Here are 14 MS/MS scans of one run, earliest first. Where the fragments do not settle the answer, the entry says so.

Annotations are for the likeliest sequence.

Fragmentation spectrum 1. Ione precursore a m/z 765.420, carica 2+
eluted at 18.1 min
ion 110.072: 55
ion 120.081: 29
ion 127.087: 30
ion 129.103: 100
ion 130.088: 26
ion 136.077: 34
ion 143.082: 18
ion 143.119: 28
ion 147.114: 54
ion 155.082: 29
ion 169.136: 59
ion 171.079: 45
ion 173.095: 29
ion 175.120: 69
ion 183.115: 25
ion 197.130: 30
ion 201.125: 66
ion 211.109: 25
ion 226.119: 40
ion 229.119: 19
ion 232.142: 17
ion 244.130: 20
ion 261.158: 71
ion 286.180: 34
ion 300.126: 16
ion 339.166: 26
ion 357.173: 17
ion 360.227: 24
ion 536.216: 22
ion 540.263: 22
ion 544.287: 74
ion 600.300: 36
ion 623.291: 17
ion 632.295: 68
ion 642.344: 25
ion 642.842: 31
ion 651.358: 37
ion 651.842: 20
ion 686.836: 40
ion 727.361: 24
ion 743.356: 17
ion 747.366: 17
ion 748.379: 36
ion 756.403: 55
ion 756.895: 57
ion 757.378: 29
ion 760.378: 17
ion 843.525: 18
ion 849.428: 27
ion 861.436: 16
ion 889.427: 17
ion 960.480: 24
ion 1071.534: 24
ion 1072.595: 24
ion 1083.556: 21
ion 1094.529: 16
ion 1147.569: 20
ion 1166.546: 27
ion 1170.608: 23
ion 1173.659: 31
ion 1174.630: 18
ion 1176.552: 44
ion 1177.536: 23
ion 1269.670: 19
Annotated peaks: y1-H2O+ at 129.103, y1-NH3+ at 130.088, y1+ at 147.114, a2+ at 201.125, b2-H2O+ at 211.109, b2+ at 229.119, y2-NH3+ at 244.130, y2+ at 261.158, b3-H2O+ at 339.166, b3+ at 357.173, y3+ at 360.227, y11-H2O++ at 642.344, y11-NH3++ at 642.842, y11++ at 651.358, p-H2O++ at 756.403, p-NH3++ at 756.895, y7+ at 843.525, b9+ at 1071.534, y9+ at 1072.595, b10+ at 1170.608, y10+ at 1173.659, b11+ at 1269.670
Match: EVQTNDLK(me)EVVNK
Reliability: medium
Could also be: EVQTNDLKE(me)VVNK, very low
Source protein: Small ribosomal subunit protein eS1 (RPS3A, P61247)

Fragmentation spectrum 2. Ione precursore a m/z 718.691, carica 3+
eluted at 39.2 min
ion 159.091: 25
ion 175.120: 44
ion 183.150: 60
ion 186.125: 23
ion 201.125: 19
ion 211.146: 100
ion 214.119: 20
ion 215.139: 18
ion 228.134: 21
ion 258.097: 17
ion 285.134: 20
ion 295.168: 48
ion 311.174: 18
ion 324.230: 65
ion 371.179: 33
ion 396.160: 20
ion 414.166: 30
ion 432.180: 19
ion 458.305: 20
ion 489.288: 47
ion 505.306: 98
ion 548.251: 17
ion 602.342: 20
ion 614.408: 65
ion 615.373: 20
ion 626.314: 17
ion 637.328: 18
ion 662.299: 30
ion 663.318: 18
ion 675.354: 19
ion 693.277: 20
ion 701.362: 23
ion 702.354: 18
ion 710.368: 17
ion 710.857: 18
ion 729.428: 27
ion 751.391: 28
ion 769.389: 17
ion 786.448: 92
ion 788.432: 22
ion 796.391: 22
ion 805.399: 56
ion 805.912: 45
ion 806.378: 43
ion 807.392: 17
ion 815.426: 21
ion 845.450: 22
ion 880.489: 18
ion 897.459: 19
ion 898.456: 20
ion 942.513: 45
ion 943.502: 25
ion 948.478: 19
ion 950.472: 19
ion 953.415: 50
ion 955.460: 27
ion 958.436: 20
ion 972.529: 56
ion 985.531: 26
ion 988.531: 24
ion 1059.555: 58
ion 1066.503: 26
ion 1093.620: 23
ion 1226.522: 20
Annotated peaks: none
Match: unassigned

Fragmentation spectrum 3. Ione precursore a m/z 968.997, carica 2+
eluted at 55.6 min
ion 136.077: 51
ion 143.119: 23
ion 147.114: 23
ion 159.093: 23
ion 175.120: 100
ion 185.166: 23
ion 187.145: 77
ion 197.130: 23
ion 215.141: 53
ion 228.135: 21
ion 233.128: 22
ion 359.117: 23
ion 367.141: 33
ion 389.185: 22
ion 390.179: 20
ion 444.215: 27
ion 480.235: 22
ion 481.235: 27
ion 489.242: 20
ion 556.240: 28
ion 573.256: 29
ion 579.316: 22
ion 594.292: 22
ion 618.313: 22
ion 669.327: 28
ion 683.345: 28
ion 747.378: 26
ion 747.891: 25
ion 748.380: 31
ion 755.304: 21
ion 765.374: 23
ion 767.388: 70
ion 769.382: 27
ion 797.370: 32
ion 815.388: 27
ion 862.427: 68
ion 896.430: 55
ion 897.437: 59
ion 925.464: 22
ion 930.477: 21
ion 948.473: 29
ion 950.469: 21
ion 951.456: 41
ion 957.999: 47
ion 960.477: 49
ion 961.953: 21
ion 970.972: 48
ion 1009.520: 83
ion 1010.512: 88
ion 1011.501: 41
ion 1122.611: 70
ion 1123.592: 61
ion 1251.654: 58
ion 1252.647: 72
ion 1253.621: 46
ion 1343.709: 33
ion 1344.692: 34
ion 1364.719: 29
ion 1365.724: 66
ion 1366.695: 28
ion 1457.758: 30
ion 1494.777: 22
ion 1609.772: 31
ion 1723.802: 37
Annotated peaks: y1+ at 175.120, a2+ at 187.145, b2-H2O+ at 197.130, b2+ at 215.141, b4+ at 444.215, b5-NH3+ at 556.240, b5+ at 573.256, y4+ at 579.316, y12++ at 747.378, y6+ at 767.388, b7-H2O+ at 797.370, b7+ at 815.388, y7+ at 896.430, y7+ 13C at 897.437, p-NH3++ at 960.477, y8+ at 1009.520, y9+ at 1122.611, y10+ at 1251.654, y10+ 13C at 1252.647, y11+ at 1364.719
Match: TLNDELEIIEGMK(me)FDR
Reliability: medium
Could also be: TLNDELEIIEGMKFD(me)R, very low
Source protein: 60 kDa heat shock protein, mitochondrial (HSPD1, P10809)

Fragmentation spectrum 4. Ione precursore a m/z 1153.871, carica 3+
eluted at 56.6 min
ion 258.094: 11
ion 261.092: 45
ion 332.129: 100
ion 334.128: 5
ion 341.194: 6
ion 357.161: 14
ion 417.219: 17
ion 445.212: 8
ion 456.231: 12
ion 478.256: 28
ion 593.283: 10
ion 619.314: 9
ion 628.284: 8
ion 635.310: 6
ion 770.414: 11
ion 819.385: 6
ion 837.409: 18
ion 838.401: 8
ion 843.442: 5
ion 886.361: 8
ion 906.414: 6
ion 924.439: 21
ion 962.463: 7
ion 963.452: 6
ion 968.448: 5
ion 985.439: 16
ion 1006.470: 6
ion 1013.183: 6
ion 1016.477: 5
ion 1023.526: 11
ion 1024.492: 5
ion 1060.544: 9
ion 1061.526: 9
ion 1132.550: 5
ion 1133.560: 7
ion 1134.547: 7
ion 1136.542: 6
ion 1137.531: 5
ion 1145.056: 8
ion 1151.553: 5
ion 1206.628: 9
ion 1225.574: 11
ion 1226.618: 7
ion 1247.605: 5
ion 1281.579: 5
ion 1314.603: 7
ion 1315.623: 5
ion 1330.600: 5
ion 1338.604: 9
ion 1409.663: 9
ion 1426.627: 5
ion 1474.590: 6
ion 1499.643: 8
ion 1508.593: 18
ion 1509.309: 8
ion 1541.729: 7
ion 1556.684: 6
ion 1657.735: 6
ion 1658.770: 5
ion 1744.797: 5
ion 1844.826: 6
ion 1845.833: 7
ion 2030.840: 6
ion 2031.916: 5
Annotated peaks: int(PC(cam)) at 258.094, b2+ at 261.092, b3+ at 332.129, y3+ at 341.194, int(PC(cam)V) at 357.161, a4+ at 417.219, b4+ at 445.212, int(PC(cam)VV) at 456.231, y4+ at 478.256, y5+ at 593.283, y7+ at 837.409, y8-H2O+ at 906.414, y8+ at 924.439, y9-NH3+ at 1006.470, y10-H2O+ at 1133.560, y10-NH3+ at 1134.547, y10+ at 1151.553, y11+ at 1314.603, y26-NH3++ at 1499.643, y13+ at 1541.729, y16+ at 1844.826, y16+ 13C at 1845.833
Match: MEAIPC(cam)VVGDEEVWTSDVQYQVSPFN(deam)HGHK
Reliability: fairly high
PTMs: carbamidomethylation on C6 and deamidation on N26
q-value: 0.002
Source protein: Delta-1-pyrroline-5-carboxylate dehydrogenase, mitochondrial (ALDH4A1, P30038)

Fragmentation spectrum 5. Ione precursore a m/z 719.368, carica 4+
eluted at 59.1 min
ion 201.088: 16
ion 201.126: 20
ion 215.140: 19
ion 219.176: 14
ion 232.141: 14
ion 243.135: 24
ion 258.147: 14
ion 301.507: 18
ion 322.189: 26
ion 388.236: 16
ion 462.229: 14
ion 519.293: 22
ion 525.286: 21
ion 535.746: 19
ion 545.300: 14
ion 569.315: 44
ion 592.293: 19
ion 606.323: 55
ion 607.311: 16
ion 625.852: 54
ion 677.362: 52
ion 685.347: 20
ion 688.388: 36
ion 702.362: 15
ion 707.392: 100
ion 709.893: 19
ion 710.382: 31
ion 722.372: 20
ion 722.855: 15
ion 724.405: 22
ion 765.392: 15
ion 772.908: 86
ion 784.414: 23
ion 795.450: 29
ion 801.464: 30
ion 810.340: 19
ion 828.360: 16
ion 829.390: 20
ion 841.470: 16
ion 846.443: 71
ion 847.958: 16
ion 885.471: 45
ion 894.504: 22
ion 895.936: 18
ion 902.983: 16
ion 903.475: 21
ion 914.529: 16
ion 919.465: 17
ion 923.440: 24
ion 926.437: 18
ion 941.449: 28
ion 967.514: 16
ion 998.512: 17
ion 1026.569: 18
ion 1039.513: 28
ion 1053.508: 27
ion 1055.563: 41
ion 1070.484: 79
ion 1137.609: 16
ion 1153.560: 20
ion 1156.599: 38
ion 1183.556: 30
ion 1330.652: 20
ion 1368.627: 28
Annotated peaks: int(SL) at 201.126, int(LE-CO) at 215.140, y2+ at 232.141, int(LE) at 243.135, y4+ at 388.236, y5+ at 525.286, b10++ at 535.746, y11++ at 569.315, b11++ at 592.293, y12++ at 625.852, y13++ at 707.392, y14++ at 772.908, y8+ at 795.450, b8-H2O+ at 810.340, b8+ at 828.360, y15++ at 846.443, y16++ at 902.983, b9-H2O+ at 923.440, b16++ at 926.437, b9+ at 941.449, y17++ at 967.514, b10+ at 1070.484, y11+ at 1137.609, b11+ at 1183.556, b12+ at 1330.652
Match: DGTTHQTSLELFMYLNEVAGK(me)HGVGR
Reliability: medium
Could also be: DGTTHQTSLELFMYLNE(me)VAGKHGVGR, very low
Source protein: Argininosuccinate synthase (ASS1, P00966)

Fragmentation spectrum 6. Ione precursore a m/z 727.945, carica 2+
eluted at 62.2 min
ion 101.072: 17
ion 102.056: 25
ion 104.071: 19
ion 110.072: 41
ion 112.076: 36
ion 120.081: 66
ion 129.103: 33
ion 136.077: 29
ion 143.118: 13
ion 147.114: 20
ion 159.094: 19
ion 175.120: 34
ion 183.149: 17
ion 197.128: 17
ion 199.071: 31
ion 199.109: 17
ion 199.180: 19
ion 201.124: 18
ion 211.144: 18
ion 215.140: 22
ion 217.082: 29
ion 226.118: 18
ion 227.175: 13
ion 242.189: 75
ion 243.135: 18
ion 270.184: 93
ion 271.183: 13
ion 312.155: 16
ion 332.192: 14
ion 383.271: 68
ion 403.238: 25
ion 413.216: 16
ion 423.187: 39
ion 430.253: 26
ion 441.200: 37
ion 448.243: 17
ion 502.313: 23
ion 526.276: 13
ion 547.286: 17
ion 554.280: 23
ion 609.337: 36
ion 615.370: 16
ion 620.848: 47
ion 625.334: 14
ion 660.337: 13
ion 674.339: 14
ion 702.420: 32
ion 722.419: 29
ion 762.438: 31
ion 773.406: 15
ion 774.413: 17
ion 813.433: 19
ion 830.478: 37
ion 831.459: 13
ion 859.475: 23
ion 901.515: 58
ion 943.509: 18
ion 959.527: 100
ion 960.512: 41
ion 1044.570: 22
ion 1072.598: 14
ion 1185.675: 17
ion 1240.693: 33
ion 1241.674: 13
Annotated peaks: none
Match: none found

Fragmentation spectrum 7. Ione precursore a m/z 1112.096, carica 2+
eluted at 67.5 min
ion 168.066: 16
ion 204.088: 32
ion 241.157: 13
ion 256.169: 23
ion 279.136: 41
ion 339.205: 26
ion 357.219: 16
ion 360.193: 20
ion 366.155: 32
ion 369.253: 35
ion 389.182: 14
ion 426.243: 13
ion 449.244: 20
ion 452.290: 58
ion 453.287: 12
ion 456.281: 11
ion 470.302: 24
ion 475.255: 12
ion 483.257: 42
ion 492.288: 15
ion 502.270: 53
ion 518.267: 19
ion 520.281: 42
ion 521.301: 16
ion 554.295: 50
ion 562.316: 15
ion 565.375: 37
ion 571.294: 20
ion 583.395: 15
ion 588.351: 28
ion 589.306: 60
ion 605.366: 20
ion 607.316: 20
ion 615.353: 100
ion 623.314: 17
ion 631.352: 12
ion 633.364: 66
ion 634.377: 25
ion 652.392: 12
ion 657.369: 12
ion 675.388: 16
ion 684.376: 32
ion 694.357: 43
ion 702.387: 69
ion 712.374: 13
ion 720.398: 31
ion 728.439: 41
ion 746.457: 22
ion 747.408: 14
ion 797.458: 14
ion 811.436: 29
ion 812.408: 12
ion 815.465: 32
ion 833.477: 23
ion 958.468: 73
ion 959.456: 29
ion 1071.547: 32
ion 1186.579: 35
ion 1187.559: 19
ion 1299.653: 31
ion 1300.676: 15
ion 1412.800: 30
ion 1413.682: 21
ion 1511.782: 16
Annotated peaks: b2+ at 241.157, b4+ at 426.243, b5+ at 483.257, b6+ at 554.295, b7-H2O+ at 623.314, a8+ at 684.376, b8-H2O+ at 694.357, b8+ at 712.374, y15-H2O++ at 747.408, b9+ at 811.436, y10+ at 958.468, y11+ at 1071.547, y12+ at 1186.579, y13+ at 1299.653, y15+ at 1511.782
Match: (fo)-LVGQGASAVLLDLPNSGGEAQAK
Reliability: low

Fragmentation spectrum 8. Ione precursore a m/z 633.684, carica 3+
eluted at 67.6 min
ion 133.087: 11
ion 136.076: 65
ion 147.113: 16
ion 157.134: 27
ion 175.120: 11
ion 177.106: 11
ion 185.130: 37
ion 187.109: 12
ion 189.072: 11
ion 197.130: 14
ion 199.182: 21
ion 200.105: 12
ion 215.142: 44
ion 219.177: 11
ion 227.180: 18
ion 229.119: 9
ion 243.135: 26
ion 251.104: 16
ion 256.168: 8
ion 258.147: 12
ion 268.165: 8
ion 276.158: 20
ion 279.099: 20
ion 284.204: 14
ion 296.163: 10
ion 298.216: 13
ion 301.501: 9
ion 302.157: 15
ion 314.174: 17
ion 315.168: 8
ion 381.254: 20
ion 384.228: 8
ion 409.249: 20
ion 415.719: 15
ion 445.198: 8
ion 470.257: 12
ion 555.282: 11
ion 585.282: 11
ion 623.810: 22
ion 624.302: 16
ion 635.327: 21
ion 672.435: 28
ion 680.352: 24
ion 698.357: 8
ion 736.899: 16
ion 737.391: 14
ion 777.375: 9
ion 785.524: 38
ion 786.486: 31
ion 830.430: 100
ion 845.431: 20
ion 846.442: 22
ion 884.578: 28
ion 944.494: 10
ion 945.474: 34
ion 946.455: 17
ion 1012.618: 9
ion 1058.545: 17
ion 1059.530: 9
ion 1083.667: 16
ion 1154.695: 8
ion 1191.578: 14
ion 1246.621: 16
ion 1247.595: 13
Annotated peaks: y1+ at 147.113, a2+ at 215.142, b2+ at 243.135, y2-H2O+ at 258.147, y2+ at 276.158, b3-H2O+ at 296.163, int(LAI) at 298.216, int(LGM) at 302.157, b3+ at 314.174, b4-H2O+ at 409.249, y7++ at 415.719, int(PAEK(me)D) at 555.282, y11++ at 623.810, y12++ at 680.352, y13++ at 736.899, y7+ at 830.430, y8+ at 945.474, y9+ at 1058.545, y11+ at 1246.621
Match: ELAILLGMLDPAEK(me)DEK
Reliability: low
Could also be: ELAILLGMLDPAE(me)KDEK, very low; ELAILLGMLDPAEKD(me)EK, very low
Source protein: Peroxiredoxin-6 (PRDX6, P30041)

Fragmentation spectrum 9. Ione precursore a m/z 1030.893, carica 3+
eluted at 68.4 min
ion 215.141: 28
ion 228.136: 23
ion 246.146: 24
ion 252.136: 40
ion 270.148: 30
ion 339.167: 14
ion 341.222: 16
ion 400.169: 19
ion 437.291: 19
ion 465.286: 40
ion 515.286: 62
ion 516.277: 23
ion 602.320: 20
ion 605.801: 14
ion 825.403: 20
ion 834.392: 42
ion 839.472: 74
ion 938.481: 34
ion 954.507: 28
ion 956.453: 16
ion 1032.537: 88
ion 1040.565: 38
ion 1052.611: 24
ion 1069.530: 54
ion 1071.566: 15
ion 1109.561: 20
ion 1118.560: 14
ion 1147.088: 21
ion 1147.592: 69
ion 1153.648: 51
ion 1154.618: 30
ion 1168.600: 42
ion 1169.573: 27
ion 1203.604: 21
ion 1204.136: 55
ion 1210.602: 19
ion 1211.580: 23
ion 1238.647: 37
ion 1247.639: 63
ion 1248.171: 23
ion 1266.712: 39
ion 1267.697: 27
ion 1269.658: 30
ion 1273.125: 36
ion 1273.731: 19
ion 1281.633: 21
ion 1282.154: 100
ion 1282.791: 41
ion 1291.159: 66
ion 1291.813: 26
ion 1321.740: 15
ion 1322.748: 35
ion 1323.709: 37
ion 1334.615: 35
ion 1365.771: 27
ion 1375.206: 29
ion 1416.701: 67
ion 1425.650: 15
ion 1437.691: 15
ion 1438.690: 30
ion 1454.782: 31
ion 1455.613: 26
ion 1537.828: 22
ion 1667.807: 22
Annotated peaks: none
Match: unknown

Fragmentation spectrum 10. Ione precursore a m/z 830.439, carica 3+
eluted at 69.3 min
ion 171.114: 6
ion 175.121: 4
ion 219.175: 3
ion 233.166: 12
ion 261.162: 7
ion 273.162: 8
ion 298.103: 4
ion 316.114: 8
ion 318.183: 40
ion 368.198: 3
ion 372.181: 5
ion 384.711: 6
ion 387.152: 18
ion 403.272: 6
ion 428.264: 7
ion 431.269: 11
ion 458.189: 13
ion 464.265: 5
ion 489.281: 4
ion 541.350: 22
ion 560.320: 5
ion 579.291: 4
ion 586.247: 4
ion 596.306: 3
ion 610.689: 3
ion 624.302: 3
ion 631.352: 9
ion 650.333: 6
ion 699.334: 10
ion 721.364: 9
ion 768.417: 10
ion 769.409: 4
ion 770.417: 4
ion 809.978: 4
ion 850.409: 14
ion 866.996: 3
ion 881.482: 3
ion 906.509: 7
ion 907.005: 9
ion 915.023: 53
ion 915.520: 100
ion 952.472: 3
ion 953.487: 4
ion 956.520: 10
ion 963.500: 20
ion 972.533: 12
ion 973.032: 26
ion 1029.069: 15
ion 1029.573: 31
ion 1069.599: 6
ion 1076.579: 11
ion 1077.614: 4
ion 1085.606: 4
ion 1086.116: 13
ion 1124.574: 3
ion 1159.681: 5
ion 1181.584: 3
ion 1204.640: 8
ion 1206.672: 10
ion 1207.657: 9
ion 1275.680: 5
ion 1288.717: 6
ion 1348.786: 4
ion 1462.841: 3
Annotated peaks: y1+ at 175.121, y8++ at 384.711, y5+ at 489.281, y6+ at 560.320, y7+ at 631.352, y8+ at 768.417, y9+ at 881.482, y11+ at 1124.574, b10+ at 1181.584
Match: SGENFK(me)LLYDLADQLHAAVGASR
Reliability: very low
Could also be: SGE(me)NFKLLYDLADQLHAAVGASR, very low; SGENFKLLYD(me)LADQLHAAVGASR, very low

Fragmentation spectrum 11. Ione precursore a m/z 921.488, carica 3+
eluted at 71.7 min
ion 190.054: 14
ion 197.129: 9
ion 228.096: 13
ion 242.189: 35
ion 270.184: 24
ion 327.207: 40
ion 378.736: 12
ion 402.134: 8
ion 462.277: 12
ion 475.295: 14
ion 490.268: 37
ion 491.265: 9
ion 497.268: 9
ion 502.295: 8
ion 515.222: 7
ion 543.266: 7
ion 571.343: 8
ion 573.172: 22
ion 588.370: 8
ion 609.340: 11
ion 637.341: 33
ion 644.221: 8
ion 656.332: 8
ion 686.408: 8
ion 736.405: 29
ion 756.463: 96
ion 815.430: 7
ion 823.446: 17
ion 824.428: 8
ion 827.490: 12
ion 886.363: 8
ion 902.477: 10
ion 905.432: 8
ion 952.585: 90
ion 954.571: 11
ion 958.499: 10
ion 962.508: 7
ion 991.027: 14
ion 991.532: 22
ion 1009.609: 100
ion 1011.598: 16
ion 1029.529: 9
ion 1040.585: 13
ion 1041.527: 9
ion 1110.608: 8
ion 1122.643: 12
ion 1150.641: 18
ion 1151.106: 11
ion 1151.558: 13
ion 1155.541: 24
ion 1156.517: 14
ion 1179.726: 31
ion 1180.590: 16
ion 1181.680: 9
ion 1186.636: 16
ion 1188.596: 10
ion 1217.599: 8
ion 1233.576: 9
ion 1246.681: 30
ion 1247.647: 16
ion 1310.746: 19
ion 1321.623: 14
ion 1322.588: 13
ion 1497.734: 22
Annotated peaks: int(PV) at 197.129, a2+ at 242.189, b2+ at 270.184, b3+ at 327.207, y8++ at 378.736, a4+ at 462.277, y5+ at 475.295, b4+ at 490.268, y6-NH3+ at 571.343, y6+ at 588.370, a5+ at 609.340, b5+ at 637.341, b6+ at 736.405, y8+ at 756.463, b7+ at 823.446, y10+ at 952.585, y11+ at 1009.609, y13+ at 1179.726, y14+ at 1310.746
Match: (cam)-IVGYFVSGC(cam)DPSIMGIGPVPAISGALK
Reliability: medium

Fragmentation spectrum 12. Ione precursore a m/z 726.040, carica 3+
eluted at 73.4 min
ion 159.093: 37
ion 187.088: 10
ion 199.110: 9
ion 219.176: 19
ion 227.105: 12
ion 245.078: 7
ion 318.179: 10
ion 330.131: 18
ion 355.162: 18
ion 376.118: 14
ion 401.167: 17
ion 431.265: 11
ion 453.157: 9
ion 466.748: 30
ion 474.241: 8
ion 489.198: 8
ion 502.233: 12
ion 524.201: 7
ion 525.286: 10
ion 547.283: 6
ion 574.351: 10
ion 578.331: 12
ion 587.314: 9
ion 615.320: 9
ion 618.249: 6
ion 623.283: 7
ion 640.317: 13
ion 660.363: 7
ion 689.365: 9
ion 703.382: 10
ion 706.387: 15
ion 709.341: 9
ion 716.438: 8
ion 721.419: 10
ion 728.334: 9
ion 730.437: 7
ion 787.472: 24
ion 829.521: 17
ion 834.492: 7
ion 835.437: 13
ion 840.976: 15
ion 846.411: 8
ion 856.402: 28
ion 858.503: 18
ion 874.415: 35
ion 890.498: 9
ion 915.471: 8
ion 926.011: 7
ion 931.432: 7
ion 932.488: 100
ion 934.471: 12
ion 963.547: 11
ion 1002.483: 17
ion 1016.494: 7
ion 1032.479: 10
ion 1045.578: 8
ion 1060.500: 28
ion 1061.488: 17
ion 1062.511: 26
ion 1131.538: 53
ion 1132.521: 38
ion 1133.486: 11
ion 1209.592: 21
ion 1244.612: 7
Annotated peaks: imm. W at 159.093, int(PE-CO) at 199.110, int(PE) at 227.105, y3+ at 318.179, int(PEQ) at 355.162, y4+ at 431.265, y8++ at 466.748, int(PEQF) at 502.233, b4+ at 525.286, y5+ at 578.331, int(PEQFL) at 615.320, b5+ at 640.317, y6-NH3+ at 689.365, y6+ at 706.387, b6-H2O+ at 709.341, y7+ at 835.437, b7-H2O+ at 856.402, b7+ at 874.415, y8-NH3+ at 915.471, y8+ at 932.488, y9+ at 1045.578, b8+ at 1060.500, b9+ at 1131.538, b10+ at 1244.612
Match: (fo)-FLVHDSFWALPEQFLGNK
Reliability: medium

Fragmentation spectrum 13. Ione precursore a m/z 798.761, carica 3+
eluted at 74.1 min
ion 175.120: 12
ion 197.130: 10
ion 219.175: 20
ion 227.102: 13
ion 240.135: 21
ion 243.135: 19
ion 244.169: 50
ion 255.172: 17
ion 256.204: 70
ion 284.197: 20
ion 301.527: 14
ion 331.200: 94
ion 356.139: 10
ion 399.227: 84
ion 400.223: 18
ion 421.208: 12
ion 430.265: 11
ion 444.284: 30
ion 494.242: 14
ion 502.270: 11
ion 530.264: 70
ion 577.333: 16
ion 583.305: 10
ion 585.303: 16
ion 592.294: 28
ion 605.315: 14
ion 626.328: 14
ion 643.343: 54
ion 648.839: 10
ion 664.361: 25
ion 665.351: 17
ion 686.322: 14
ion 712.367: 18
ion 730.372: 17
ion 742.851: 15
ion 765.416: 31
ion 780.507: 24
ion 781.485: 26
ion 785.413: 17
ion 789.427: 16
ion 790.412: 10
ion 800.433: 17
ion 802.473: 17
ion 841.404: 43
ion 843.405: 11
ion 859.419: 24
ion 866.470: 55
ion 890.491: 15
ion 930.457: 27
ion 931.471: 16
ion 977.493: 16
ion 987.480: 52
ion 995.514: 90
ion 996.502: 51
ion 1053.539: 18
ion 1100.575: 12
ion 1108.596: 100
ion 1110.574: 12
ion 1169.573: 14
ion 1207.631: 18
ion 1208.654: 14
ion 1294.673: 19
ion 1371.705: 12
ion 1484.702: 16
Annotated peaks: int(IE) at 243.135, y2+ at 244.169, a2+ at 256.204, b2+ at 284.197, y3+ at 331.200, b3+ at 399.227, int(SFVS) at 421.208, y4+ at 430.265, a4+ at 502.270, b4+ at 530.264, y5+ at 577.333, b5+ at 643.343, y6+ at 664.361, b6-H2O+ at 712.367, b6+ at 730.372, y7+ at 765.416, b7-H2O+ at 841.404, b7+ at 859.419, y8+ at 866.470, b8+ at 930.457, y9-H2O+ at 977.493, b9+ at 987.480, y9+ at 995.514, b10+ at 1100.575, y10+ at 1108.596, b11-H2O+ at 1169.573, y12+ at 1294.673
Match: (cam)-LIDMLSEAGLSVIETTSFVSPK
Reliability: medium

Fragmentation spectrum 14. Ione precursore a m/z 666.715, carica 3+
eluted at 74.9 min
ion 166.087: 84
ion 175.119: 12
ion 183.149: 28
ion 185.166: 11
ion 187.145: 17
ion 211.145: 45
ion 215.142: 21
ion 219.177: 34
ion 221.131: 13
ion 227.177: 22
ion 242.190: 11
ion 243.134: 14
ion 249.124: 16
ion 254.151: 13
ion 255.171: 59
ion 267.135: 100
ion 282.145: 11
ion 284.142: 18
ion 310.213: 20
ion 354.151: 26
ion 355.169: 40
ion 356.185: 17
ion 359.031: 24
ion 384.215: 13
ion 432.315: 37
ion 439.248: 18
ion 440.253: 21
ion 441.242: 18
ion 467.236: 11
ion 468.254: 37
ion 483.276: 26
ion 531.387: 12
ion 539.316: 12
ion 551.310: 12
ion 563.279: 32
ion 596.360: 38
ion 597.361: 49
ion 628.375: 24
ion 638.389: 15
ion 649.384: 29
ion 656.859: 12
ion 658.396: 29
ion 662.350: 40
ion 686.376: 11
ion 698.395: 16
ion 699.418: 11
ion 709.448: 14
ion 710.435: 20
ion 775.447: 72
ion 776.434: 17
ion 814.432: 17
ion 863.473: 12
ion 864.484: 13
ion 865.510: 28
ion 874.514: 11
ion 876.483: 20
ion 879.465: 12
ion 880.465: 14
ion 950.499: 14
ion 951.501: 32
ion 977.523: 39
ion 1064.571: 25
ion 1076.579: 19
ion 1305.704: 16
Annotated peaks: y3-NH3++ at 166.087, a2+ at 227.177, b2+ at 255.171, y5++ at 282.145, int(PLV) at 310.213, b3+ at 384.215, int(PLVTQ) at 539.316, y5+ at 563.279, int(PLVTQV) at 638.389, y6+ at 662.350, y16-H2O++ at 863.473, y8+ at 876.483, y9+ at 977.523, y12+ at 1305.704
Match: (fo)-LLEPLVTQVTTLVNTNSK
Reliability: very low

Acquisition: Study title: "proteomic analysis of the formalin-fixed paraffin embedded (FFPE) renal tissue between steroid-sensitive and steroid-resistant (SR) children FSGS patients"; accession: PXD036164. The specimen is from Homo sapiens. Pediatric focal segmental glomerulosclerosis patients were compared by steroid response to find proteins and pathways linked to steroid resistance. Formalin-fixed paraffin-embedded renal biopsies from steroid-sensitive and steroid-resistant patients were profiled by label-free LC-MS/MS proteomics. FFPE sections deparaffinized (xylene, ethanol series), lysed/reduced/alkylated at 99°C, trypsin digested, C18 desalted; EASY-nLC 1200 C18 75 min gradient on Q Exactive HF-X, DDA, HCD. Experimental condition: material: kidney biopsy, formalin-fixed paraffin-embedded; clinical group: focal segmental glomerulosclerosis (children). Proteolysis was carried out with trypsin. The data were collected using HCD fragmentation.